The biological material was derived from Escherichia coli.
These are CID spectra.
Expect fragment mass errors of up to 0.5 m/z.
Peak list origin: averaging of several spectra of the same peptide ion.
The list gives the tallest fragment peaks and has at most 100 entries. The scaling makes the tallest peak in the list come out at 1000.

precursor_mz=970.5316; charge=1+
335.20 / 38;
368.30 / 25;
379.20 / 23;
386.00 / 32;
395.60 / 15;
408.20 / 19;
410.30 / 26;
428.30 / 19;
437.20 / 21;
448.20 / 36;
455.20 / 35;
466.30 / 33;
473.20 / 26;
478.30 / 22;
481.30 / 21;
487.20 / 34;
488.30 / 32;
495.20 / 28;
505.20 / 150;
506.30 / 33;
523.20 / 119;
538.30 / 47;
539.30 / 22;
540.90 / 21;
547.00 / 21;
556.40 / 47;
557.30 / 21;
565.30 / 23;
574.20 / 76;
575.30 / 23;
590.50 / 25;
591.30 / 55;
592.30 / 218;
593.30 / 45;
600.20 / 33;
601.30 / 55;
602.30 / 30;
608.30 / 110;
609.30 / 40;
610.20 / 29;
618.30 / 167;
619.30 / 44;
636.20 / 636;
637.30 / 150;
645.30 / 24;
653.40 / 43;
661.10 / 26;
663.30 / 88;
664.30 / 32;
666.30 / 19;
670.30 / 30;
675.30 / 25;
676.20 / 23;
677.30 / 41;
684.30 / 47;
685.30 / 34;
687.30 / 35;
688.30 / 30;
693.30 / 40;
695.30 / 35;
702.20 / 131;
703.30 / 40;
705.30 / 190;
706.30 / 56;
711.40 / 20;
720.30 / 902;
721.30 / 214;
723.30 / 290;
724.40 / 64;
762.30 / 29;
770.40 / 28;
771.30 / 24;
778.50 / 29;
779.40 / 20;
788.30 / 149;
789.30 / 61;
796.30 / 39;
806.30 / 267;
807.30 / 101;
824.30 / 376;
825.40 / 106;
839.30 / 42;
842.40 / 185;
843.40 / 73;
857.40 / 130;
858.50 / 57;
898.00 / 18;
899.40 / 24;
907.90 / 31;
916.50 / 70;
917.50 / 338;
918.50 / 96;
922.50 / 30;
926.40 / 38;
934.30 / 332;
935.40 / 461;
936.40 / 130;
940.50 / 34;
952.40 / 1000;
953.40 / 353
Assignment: LHGASGLSTK
Assignment confidence: secure
Modified residues: none
Source protein: D-tagatose-1,6-bisphosphate aldolase subunit GatY (gatY, P0C8J6)
Residues: 207-216
Taxon: Escherichia coli
Order not fixed by the main ion series: S5-G6
Matched peaks:
ion	m/z
b6-H2O+ or y5+	505.20
b6+	523.20
y6+	592.30
y6+ 13C	593.30
a7+	608.30
b7-H2O+	618.30
b7-H2O+ 13C	619.30
b7+	636.20
b7+ 13C	637.30
y7+	663.30
y7+ 13C	664.30
b8-H2O+	705.30
b8-H2O+ 13C	706.30
y8+	720.30
y8+ 13C	721.30
b8+	723.30
b8+ 13C	724.40
b9-H2O+	806.30
b9-H2O+ 13C	807.30
b9+	824.30
b9+ 13C	825.40
y9+	857.40
y9+ 13C	858.50
precursor-H2O+	952.40